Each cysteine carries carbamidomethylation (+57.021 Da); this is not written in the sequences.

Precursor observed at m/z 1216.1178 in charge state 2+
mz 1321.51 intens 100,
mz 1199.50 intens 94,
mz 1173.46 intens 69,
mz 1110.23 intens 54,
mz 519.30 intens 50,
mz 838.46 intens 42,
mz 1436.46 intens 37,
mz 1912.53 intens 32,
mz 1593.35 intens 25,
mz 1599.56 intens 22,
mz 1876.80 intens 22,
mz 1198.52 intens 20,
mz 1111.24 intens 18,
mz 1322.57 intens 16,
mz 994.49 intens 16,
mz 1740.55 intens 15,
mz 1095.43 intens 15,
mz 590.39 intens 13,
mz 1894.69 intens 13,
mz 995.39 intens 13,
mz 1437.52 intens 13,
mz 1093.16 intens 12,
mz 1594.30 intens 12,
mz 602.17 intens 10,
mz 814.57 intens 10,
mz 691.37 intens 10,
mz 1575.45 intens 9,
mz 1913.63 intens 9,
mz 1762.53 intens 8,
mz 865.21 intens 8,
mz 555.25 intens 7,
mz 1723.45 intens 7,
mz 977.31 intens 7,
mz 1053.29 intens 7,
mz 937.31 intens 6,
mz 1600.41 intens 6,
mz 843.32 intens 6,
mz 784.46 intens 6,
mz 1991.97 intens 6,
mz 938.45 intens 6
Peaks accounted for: 519.30 = y5, 590.39 = y6 +A, 691.37 = y7 +T, 838.46 = y8 +F, 937.31 = y9 +V, 994.49 = y10 +G, 1095.43 = y11 +T, 1321.51 = y13 +PE, 1436.46 = y14 +D, 1599.56 = y15 +Y, 1762.53 = y16 +Y, 1876.80 = y18 +GG, 1053.29 = y20 2+ +ND, 555.25 = b5, 1110.23 = b10, 1593.35 = b15, 1740.55 = b16 +F, 1912.53 = b18 +TA, 1093.16 = b10-NH3, 1575.45 = b15-H2O, 1723.45 = b16-NH3, 1894.69 = b18-H2O, 1111.24 = b10 iso1, 1322.57 = y13 iso1, 1594.30 = b15 iso1, 1600.41 = y15 iso1, 1913.63 = b18 iso1
Plausible peptides:
1. VLLNDGGYYDPETGVFTAPLAGR[Label:13C(6)] (very high)
Formula: C104[13C]6H165N27O35; Monoisotopic mass: 2430.2163 Da; Intensity explained: 69%; Cleavages seen: 13 of 22; Source protein: EMILIN-1 (Emilin1, Q99K41); Organism: Mus musculus; Observed mass: 2430.221 Da; Order not shown by the fragments: V1-L3, N4-D5, P11-E12, P19-R23

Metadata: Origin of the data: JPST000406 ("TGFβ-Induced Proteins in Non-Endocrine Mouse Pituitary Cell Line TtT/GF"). Derived from Mus musculus. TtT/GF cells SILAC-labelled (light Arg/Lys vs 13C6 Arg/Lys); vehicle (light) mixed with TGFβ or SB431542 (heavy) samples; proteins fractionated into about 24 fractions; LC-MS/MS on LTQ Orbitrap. The sample: strain: TtT/GF; material: cultured cells; silac mix: vehicle (light) and SB431542 TGFβ receptor I inhibitor (heavy); fraction: fraction 1. Proteins were subjected to digestion with trypsin. Measured on LTQ Orbitrap. Low-resolution MS/MS; allow 0.5 m/z on fragment masses.